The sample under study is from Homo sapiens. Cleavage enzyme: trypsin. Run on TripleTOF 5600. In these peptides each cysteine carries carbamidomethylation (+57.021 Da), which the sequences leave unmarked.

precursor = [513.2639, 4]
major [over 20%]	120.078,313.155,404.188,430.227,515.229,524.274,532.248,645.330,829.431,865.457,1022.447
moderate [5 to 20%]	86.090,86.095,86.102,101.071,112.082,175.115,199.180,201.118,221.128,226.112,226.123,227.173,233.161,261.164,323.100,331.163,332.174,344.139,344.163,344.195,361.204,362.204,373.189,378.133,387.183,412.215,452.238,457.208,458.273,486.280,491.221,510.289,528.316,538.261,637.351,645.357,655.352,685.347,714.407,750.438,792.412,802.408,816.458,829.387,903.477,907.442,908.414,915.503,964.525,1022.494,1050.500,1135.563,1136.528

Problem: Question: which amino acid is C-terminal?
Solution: Arginine, R.

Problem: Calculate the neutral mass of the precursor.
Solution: 2049.026 Da; that is (m/z − 1.00728) times 4.

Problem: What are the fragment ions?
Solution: 86.095 -> immonium L/I, 101.071 -> immonium Q, 120.078 -> immonium F, 175.115 -> y1, 313.155 -> b3-H2O, 331.163 -> b3, 373.189 -> PQF internal, 378.133 -> DDF internal, 404.188 -> y3, 412.215 -> b4-H2O, 430.227 -> b4, 515.229 -> y4-NH3, 532.248 -> y4, 645.330 -> y5, 655.352 -> b6, 792.412 -> y6, 802.408 -> b7, 907.442 -> y7, 915.503 -> b8, 1022.447 -> y8

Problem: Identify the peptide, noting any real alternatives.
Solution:
- TTQVPQFILDDFIQNDR 99%

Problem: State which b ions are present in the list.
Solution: b3, b4, b6, b7 and b8.

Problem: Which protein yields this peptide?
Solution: ATP-dependent RNA helicase A (DHX9, Q08211), residues 418 to 434.